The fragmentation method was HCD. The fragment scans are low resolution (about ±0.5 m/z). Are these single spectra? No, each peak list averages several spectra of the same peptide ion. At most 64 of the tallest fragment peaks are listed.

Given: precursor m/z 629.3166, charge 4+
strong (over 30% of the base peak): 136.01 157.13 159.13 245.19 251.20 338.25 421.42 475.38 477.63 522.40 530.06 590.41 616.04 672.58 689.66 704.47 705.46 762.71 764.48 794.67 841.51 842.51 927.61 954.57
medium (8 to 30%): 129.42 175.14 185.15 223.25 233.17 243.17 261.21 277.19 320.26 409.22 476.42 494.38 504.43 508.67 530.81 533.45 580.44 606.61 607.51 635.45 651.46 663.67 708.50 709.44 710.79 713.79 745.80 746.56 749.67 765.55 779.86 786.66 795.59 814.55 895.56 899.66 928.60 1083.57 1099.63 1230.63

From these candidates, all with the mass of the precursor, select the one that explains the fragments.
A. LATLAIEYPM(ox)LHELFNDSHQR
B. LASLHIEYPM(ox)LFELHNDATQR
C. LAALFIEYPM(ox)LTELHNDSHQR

B; LASLHIEYPM(ox)LFELHNDATQR. A count of matched b and y ions gives 4 for A, 22 for B and 2 for C.

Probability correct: 0.99
Interpreted peaks: 136.01 = imm. Y | 157.13 = y1-H2O or a2 | 175.14 = y1 | 185.15 = b2 | 421.42 = y7²⁺ | 475.38 = y4 | 476.42 = y4 13C | 494.38 = a5 | 504.43 = b5-H2O | 522.40 = b5 | 530.06 = y13³⁺ | 590.41 = y5 | 616.04 = y10²⁺ | 635.45 = b6 | 663.67 = y11-H2O²⁺ | 672.58 = y11²⁺ | 704.47 = y6 | 705.46 = y6 13C | 710.79 = y17³⁺ | 746.56 = b7-H2O | 764.48 = b7 | 765.55 = b7 13C | 794.67 = y13²⁺ | 841.51 = y7 | 842.51 = y7 13C | 927.61 = b8 | 928.60 = b8 13C | 954.57 = y8 | 1083.57 = y9 | 1230.63 = y10